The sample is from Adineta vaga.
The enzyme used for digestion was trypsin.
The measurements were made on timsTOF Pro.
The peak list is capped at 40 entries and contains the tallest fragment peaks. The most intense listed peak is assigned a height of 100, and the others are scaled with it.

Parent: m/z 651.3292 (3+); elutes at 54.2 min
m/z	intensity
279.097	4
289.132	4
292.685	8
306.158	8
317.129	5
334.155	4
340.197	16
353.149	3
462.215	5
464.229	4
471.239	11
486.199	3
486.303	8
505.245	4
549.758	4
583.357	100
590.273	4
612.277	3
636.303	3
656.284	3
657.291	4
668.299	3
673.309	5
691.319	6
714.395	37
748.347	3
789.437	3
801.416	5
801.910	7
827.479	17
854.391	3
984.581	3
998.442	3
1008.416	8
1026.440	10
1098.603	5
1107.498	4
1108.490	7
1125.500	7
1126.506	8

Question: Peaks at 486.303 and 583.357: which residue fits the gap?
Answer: Subtraction gives 97.054, which matches the residue mass of proline (P) (97.053).

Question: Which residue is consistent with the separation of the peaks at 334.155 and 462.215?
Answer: Spacing 128.060 -> glutamine (Q), residue mass 128.059.

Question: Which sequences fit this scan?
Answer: WFQQTYDGVIMPGGKPK - 99%

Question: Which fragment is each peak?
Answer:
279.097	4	int(YD)
289.132	4	n/a
292.685	8	n/a
306.158	8	a2+
317.129	5	n/a
334.155	4	b2+
340.197	16	int(PGGK)
353.149	3	n/a
462.215	5	b3+
464.229	4	n/a
471.239	11	n/a
486.199	3	n/a
486.303	8	y5+
505.245	4	n/a
549.758	4	n/a
583.357	100	y6+
590.273	4	b4+
612.277	3	n/a
636.303	3	n/a
656.284	3	n/a
657.291	4	n/a
668.299	3	n/a
673.309	5	b5-H2O+
691.319	6	b5+
714.395	37	y7+
748.347	3	n/a
789.437	3	n/a
801.416	5	n/a
801.910	7	n/a
827.479	17	y8+
854.391	3	b6+
984.581	3	n/a
998.442	3	a8+
1008.416	8	b8-H2O+
1026.440	10	b8+
1098.603	5	y11+
1107.498	4	b9-H2O+
1108.490	7	n/a
1125.500	7	b9+
1126.506	8	b9+ 13C